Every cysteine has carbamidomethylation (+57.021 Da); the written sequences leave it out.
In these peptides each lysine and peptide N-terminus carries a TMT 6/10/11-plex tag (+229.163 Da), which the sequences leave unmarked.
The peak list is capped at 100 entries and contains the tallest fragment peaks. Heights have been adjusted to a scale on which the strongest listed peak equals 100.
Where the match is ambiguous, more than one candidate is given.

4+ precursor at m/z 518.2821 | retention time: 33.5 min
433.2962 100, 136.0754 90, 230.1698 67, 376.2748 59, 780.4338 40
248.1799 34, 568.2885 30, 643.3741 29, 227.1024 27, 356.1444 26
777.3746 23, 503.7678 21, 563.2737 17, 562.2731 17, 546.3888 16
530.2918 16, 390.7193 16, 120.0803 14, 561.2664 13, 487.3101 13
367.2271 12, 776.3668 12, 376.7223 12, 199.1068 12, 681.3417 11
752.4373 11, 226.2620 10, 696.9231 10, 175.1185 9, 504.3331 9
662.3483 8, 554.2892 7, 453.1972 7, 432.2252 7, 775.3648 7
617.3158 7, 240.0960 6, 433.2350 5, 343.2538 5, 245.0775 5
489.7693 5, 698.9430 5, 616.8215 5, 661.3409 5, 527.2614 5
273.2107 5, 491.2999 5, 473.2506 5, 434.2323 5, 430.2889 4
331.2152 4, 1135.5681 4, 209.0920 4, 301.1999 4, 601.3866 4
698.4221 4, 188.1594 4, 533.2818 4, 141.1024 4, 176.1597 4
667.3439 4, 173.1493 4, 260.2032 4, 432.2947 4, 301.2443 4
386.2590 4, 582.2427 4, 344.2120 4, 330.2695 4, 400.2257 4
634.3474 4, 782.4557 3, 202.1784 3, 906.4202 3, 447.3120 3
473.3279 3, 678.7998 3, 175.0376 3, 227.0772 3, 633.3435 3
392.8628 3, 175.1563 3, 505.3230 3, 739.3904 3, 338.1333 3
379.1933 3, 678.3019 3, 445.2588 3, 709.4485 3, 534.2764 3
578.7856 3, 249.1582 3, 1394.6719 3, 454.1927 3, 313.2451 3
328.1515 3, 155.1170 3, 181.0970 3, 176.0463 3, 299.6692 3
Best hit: HYLHPEEPEYLGK, 0.99
Modifications: only the fixed ones
Error: +0.3 ppm
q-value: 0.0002
Species: Homo sapiens
Precursor neutral mass: 2069.099 Da
Order taken from the database: P5-E6, Y10-L11
Peak annotations: y1 at 376.2748, y2 at 433.2962, y4 at 709.4485, b1 at 367.2271, b2 at 530.2918, b3 at 643.3741, b4 at 780.4338, b4 2+ at 390.7193, b6 2+ at 503.7678, b7 at 1135.5681, b7 2+ at 568.2885, b7 3+ at 379.1933, b8 2+ at 616.8215, b9 2+ at 681.3417, a4 at 752.4373, internal PE-CO at 199.1068, internal PE-H2O at 209.0920, internal PE at 227.1024, internal PEE-H2O at 338.1333, internal PEE at 356.1444, internal PEEP at 453.1972, internal PEEPE at 582.2427, Imm-Y at 136.0754, whole tag at 230.1698

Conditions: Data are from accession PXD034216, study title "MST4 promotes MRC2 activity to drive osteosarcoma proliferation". The specimen is from Homo sapiens. Experimental condition: strain: SaOS-2; material: osteosarcoma cells; tmt mix: MST4 overexpression and empty vector control, three replicates each. Protease: trypsin. Instrument: Orbitrap Fusion, HCD.